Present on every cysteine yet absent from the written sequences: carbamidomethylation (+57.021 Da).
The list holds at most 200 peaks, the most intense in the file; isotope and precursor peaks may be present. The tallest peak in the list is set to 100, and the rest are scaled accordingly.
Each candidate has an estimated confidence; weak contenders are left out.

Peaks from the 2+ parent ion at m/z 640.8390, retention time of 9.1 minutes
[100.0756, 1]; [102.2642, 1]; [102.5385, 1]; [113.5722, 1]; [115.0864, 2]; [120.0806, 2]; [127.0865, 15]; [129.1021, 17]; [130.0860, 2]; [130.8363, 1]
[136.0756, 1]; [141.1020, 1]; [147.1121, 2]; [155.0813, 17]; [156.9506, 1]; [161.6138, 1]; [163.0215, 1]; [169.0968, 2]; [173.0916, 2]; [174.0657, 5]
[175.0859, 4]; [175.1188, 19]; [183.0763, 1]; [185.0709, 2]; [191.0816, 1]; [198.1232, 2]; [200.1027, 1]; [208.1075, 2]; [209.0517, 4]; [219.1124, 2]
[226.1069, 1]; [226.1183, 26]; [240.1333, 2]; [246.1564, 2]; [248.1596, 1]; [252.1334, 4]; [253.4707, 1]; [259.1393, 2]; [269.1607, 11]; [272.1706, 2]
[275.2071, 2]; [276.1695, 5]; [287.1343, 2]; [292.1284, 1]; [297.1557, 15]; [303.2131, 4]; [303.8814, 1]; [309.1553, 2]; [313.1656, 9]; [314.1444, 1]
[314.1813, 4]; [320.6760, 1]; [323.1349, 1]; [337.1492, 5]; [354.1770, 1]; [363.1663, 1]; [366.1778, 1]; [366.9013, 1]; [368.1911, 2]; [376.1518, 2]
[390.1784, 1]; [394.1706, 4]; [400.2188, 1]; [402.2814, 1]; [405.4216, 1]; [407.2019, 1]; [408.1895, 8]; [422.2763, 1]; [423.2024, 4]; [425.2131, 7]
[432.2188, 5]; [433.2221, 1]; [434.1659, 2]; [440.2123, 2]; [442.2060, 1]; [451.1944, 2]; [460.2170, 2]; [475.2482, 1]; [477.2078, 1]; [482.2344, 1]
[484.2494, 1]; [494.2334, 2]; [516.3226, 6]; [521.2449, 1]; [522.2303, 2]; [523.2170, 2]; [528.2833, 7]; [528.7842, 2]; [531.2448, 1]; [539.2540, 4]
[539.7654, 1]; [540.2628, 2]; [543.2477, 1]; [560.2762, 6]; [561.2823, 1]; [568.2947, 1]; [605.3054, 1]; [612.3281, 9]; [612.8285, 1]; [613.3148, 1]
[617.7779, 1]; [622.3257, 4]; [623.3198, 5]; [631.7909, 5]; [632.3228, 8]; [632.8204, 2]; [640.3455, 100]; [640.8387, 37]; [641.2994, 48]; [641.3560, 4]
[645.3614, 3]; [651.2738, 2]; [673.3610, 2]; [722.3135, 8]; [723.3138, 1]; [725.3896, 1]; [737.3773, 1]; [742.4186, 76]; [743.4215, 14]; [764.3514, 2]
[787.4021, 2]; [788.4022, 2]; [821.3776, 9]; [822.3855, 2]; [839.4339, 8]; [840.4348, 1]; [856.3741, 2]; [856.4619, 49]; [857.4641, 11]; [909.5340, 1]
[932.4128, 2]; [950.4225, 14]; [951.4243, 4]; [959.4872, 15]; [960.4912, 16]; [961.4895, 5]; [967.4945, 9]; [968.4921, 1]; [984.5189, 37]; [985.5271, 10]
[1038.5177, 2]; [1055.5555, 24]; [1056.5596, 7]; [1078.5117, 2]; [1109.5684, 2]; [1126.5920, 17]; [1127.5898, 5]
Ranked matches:
1) GPAAQNPENVKR	high, 99%
Modifications: none | Elemental formula: C53H89N19O18 | Calculated monoisotopic mass: 1279.6633 Da | Error: +0.1 ppm | Backbone bonds with an ion: 11 of 11 | Source protein: 2-oxoglutarate dehydrogenase complex component E1 (OGDH, Q02218) | Protein positions: 889-900 | Specificity: one end was not made by the enzyme | Order not fixed by the main ion series: none
Fragment ions:
127.0865 → a2
141.1020 → int(PA-CO)
155.0813 → b2
169.0968 → int(PA)
175.1188 → y1
198.1232 → a3
200.1027 → int(AQ)
208.1075 → b3-H2O
226.1183 → b3
240.1333 → int(PAA)
269.1607 → a4
297.1557 → b4
303.2131 → y2
314.1444 → int(AQN)
368.1911 → int(PAAQ)
402.2814 → y3
407.2019 → b5-H2O
408.1895 → b5-NH3
425.2131 → b5
440.2123 → int(PENV)
482.2344 → int(PAAQN)
484.2494 → y8-NH3²⁺
516.3226 → y4
521.2449 → b6-H2O
522.2303 → b6-NH3
528.2833 → y9²⁺
528.7842 → y9²⁺ M+1
539.2540 → b6
612.3281 → y11²⁺
612.8285 → y11²⁺ M+1
632.3228 → precursor-NH3²⁺
632.8204 → precursor-NH3²⁺ M+1
640.8387 → precursor²⁺
645.3614 → y5
725.3896 → y6-NH3
742.4186 → y6
743.4215 → y6 M+1
839.4339 → y7-NH3
840.4348 → y7-NH3 M+1
856.4619 → y7
857.4641 → y7 M+1
967.4945 → y8-NH3
968.4921 → y8-NH3 M+1
984.5189 → y8
985.5271 → y8 M+1
1055.5555 → y9
1056.5596 → y9 M+1
1109.5684 → y10-NH3
1126.5920 → y10
1127.5898 → y10 M+1

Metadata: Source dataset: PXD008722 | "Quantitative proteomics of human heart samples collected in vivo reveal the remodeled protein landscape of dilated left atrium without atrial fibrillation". The sample is from Homo sapiens. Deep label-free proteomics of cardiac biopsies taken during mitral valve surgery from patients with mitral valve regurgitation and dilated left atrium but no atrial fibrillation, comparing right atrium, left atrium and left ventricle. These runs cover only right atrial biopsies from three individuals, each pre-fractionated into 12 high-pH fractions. Recorded for this sample: material: right atrium biopsy; clinical group: mitral valve regurgitation; fraction: 7. The protease used was trypsin. Fragmentation by HCD; spectra measured on Q Exactive.